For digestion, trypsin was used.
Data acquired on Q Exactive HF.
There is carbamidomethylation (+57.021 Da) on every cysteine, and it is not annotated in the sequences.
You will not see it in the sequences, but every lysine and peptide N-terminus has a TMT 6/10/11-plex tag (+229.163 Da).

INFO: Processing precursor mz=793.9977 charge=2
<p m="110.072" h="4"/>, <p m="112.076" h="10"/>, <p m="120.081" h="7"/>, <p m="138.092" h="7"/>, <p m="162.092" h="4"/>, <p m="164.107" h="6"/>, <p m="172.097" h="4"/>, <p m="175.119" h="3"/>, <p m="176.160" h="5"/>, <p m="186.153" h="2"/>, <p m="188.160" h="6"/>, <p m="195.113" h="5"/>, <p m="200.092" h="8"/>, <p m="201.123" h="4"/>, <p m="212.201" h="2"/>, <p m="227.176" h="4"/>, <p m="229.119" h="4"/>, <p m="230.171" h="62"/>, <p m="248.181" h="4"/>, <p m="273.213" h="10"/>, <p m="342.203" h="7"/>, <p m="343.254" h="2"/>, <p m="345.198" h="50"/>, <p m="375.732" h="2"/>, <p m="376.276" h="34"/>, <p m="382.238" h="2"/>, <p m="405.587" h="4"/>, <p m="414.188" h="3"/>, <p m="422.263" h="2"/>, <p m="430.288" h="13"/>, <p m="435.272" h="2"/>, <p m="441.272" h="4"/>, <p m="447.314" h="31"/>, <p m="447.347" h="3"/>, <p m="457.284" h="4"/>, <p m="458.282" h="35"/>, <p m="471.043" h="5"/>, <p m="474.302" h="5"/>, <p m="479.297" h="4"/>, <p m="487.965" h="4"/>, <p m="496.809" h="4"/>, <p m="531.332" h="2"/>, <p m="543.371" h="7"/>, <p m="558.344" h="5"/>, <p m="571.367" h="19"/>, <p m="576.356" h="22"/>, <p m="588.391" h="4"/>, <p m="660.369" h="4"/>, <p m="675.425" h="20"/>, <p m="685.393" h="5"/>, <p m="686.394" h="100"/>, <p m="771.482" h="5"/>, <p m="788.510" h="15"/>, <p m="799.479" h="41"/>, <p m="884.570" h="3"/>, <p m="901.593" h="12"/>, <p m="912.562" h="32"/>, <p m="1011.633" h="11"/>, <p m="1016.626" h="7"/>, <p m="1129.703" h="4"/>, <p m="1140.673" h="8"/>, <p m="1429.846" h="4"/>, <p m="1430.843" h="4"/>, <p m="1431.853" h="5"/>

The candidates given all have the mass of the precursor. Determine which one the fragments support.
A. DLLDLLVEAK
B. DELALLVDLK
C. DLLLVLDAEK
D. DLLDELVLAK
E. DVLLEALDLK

Candidate A, DLLDLLVEAK. Matched b and y ions per candidate: 16 for A, 2 for B, 8 for C, 10 for D and 4 for E.

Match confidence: secure, 99%
Annotation: LD-28 internal at 201.12; LL internal at 227.18; LD internal at 229.12; intact tag at 230.17; LLD internal at 342.20; b1 at 345.20; y1 at 376.28; a2 at 430.29; DLLV internal at 441.27; y2 at 447.31; b2 at 458.28; a3 at 543.37; y3-18 at 558.34; b3 at 571.37; y3 at 576.36; y4 at 675.43; b4 at 686.39; y5-17 at 771.48; y5 at 788.51; b5 at 799.48; y6-17 at 884.57; y6 at 901.59; b6 at 912.56; b7 at 1011.63; y7 at 1016.63; y8 at 1129.70; b8 at 1140.67